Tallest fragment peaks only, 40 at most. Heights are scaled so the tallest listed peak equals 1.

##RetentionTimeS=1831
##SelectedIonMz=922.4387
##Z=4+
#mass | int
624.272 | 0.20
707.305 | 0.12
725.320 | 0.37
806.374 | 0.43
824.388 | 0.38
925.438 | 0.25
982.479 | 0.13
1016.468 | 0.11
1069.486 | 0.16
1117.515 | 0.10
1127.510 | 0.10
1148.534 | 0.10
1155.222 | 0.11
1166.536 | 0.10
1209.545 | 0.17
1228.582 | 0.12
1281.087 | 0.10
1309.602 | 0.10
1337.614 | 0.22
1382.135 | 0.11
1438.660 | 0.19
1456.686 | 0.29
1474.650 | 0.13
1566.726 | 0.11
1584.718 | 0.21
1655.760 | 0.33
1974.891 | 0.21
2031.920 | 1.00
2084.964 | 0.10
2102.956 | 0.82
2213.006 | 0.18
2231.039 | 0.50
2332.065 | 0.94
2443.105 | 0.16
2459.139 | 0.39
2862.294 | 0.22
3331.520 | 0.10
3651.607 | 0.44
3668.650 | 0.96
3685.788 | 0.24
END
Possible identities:
- AHQTGETVTGSGTQTQAGATQTVE(me)QDSSHQTGRTSK 15%
- AHQTGETVTGSGTQTQAGATQTVEQDSSHQTGR(me)TSK 10%
- AHQTGETVTGSGTQTQAGATQTVEQD(me)SSHQTGRTSK 10%
Neutral mass: 3685.726 Da
Peak annotations (top candidate):
b(6): 624.272
b(7)-H2O: 707.305
b(7): 725.320
b(8)-H2O: 806.374
b(8): 824.388
b(9): 925.438
y(19)(2+): 1016.468
b(11): 1069.486
y(33)(3+): 1117.515
b(13)-H2O: 1209.545
y(25)(2+): 1309.602
b(14)-H2O: 1337.614
b(15)-H2O: 1438.660
b(15): 1456.686
b(16)-H2O: 1566.726
b(16): 1584.718
b(17): 1655.760
y(20)-H2O: 2084.964
b(23): 2213.006
y(21): 2231.039
y(23)-NH3: 2443.105

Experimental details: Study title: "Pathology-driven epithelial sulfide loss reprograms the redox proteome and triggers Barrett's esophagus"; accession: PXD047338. The sample derives from Homo sapiens. Conditions of this sample: material: esophageal biopsy. Digested with trypsin. For these measurements the instrument was timsTOF Pro 2.